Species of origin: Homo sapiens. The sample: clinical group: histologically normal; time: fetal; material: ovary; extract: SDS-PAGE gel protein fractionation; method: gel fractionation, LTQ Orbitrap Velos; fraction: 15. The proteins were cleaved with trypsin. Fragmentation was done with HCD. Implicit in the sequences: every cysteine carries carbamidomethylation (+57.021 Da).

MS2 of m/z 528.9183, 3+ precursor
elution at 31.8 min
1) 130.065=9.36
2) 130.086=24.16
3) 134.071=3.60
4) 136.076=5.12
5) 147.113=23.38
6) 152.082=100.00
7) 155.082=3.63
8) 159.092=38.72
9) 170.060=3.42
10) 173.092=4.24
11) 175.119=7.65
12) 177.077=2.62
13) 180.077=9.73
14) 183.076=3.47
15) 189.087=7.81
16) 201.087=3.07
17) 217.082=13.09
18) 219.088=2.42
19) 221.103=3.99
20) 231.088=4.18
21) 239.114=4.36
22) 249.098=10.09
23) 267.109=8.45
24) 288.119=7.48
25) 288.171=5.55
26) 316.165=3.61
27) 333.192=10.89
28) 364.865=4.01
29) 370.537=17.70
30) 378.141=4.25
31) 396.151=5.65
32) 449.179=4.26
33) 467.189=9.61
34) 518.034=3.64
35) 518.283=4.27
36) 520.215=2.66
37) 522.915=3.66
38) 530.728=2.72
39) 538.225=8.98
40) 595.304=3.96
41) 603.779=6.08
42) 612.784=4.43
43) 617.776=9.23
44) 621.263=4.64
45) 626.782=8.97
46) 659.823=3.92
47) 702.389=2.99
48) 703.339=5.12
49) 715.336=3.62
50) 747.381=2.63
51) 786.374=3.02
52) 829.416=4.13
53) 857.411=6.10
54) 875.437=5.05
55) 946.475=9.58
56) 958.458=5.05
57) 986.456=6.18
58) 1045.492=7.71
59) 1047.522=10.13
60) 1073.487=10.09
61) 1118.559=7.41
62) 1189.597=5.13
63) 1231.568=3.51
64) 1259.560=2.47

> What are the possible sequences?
{"[Acetyl]-HSEAATAQREEWK": 0.99}

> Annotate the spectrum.
152.082  a1
159.092  W immonium
130.086  y1-NH3
147.113  y1
217.082  SE internal
333.192  y2
1047.522  y8
249.098  b2-H2O
180.077  b1
467.189  b4
946.475  y7
617.776  b11-H2O^2+
538.225  b5
626.782  b11^2+
267.109  b2
189.087  SE-CO internal
288.119  SEA internal
1118.559  y9
396.151  b3
1189.597  y10
703.339  y12^2+
875.437  y6
621.263  b6-H2O
239.114  a2
449.179  b4-H2O
378.141  b3-H2O
173.092  AT internal
595.304  y10^2+
659.823  y11^2+
522.915  p-H2O^3+
155.082  AT-H2O internal
316.165  y2-NH3
183.076  EA-H2O internal
201.087  EA internal
520.215  b5-H2O
747.381  y5

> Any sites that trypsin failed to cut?
Yes, 1; the enzyme did not cut after R9.

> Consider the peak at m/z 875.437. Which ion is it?
Assignment for m/z 875.437: y6, i.e. the last 6 residues (QREEWK), charge 1+.

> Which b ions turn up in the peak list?
b1, b2, b3, b4, b5 and b11.